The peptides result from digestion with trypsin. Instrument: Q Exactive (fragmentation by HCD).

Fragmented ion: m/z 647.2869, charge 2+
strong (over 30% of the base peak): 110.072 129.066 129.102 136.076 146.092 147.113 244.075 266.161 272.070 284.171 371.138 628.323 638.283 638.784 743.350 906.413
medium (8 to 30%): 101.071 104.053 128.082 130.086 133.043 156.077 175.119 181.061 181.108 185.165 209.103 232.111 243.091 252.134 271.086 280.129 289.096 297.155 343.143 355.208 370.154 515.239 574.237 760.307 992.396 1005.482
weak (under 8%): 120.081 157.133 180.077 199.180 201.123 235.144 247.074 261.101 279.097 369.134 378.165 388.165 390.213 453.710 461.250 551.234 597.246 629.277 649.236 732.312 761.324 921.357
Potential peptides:
* QC(cam)VYDLC(cam)AHK (fairly high, 90%)
Modifications: carbamidomethylation on C2 and carbamidomethylation on C7
Molecular formula: C54H84N16O17S2
Error: -3.8 ppm
Bond coverage: 8 of 9
Order not shown by the fragments: Q1-C2
Peak identities: {"y1": 147.11, "y2": 284.17, "y3": 355.21, "y4": 515.24, "y5": 628.32, "y6": 743.35, "y7": 906.41, "y7 2+": 453.71, "y8": 1005.48, "b2": 289.10, "b3": 388.17, "b4": 551.23, "b9 2+": 574.24, "y1-H2O": 129.10, "y1-NH3": 130.09, "y2-H2O": 266.16, "b2-H2O": 271.09, "b2-NH3": 272.07, "b3-H2O": 370.15, "b3-NH3": 371.14, "b6-H2O": 761.32, "b7-H2O": 921.36, "b8-H2O": 992.40, "a1": 101.07, "a2": 261.10, "parent-H2O 2+": 638.28, "int. AH-CO": 181.11, "int. AH": 209.10, "int. YD": 279.10, "int. C(cam)AH": 369.13, "int. VYD": 378.17, "imm. H": 110.07, "imm. C(cam)": 133.04, "imm. Y": 136.08, "parent-H2O 2+ M+1": 638.78}